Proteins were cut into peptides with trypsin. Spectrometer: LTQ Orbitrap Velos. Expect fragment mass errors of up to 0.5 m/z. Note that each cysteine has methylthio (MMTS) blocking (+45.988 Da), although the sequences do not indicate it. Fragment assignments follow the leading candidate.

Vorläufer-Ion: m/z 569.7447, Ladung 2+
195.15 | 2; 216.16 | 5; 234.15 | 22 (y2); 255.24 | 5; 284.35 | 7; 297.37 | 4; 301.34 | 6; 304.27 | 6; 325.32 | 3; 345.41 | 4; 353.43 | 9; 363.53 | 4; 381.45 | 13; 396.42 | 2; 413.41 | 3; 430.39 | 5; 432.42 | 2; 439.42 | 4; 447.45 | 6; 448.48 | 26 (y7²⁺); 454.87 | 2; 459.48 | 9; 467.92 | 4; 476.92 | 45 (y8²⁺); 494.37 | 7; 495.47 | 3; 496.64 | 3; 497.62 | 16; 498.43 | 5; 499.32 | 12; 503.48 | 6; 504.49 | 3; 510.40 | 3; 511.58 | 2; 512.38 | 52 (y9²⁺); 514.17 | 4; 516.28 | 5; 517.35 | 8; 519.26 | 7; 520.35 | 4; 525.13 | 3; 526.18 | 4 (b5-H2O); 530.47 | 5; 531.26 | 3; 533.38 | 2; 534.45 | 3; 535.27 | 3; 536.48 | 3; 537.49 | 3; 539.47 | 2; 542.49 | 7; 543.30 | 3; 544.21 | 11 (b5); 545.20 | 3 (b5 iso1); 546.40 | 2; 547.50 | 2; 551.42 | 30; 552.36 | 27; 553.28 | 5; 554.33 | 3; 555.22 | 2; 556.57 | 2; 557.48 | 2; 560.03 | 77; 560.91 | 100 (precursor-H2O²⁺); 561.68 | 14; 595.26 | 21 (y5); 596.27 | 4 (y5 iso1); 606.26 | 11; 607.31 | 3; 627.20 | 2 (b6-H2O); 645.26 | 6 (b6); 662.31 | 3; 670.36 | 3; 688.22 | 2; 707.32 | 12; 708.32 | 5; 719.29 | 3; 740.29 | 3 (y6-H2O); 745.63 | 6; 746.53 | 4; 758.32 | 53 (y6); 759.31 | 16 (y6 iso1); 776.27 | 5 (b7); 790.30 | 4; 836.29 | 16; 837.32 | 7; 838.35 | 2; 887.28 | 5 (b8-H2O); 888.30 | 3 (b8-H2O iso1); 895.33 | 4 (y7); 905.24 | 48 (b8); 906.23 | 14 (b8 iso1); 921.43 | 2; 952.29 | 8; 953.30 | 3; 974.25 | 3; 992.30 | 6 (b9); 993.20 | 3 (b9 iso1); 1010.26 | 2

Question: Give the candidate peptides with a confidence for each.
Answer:
1. DAGHYTMESK [0.99]

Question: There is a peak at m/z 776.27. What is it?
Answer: m/z 776.27 = b7; the first 7 residues (DAGHYTM), charge 1+.